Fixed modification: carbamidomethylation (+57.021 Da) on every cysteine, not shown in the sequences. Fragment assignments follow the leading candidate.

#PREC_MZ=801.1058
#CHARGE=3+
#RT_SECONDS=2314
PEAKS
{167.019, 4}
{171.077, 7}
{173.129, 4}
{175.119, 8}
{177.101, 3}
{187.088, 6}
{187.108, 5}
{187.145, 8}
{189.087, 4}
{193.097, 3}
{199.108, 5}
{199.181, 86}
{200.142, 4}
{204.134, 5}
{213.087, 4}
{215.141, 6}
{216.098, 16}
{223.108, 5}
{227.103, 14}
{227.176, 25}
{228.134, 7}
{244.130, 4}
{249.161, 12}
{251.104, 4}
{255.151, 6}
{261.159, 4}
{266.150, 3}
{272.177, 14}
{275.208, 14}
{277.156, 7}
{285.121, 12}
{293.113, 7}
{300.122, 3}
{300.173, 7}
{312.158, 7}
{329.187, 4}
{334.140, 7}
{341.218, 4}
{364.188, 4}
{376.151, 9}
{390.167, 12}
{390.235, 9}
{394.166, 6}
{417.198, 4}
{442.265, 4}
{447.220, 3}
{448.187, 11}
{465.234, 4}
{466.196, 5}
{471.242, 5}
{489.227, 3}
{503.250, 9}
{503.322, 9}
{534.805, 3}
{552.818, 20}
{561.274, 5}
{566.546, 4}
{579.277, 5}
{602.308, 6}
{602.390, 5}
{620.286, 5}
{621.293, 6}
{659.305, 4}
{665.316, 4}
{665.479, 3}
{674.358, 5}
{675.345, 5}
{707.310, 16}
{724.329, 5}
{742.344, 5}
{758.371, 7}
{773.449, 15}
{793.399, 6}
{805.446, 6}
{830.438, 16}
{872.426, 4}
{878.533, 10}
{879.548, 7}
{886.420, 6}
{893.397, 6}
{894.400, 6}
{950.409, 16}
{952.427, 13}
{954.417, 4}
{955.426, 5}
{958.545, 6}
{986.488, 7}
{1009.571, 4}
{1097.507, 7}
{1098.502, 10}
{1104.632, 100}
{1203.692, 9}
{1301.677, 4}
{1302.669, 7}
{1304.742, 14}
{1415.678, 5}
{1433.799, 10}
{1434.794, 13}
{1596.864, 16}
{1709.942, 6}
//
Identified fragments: y2 275.208; y3 390.235; y4 503.322; y5 602.390; y7 878.533; y9 1104.632; y9^2 552.818; y10 1203.692; y11 1304.742; y12 1433.799; y13 1596.864; y14 1709.942; b2 227.176; b3 341.218; b4 442.265; b7 805.446; y3-NH3^2 187.108; b6-H2O 674.358; b6-NH3 675.345; a2 199.181; internal-TS-H2O 171.077; internal-TS 189.087; internal-PE-CO 199.108; internal-NT 216.098; internal-SY-CO 223.108; internal-PE 227.103; internal-IN 228.134; internal-DK 244.130; internal-YL-CO 249.161; internal-SY 251.104; internal-YL 277.156; internal-YE 293.113; internal-SYL 364.188; internal-PEY 390.167; internal-TSYL 465.234; internal-NTSY 466.196; internal-PEYI 503.250; y12 iso1 1434.794
Matches: {"IINTSYLYETVPEYIVLDKK": "99%"}
Modified residues: none; Formula: C113H177N23O34; Theoretical neutral mass: 2400.2828 Da; Mass error: +5.3 ppm; Explained intensity: 56%; Cleavages seen: 14 of 19; Stretches of unproven order: S5-Y6, P12-E13, Y14-I15
Another precursor seems to contribute: ITDSPCVLVTSEFGWSANMER/3 at m/z 800.37, with y1 175.119; b2 215.141; b4 417.198; y5 620.286; y6 707.310; y7 893.397

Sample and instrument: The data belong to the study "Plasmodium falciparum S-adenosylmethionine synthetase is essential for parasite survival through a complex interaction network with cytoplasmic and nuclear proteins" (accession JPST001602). Conditions of this sample: organism: Plasmodium falciparum; strain: NF54; extract: streptavidin pull-down of biotinylated proteins; method: nanoLC-MS/MS Orbitrap Exploris 480 DDA positive mode. For digestion, trypsin was used. Note that fragmentation was by HCD.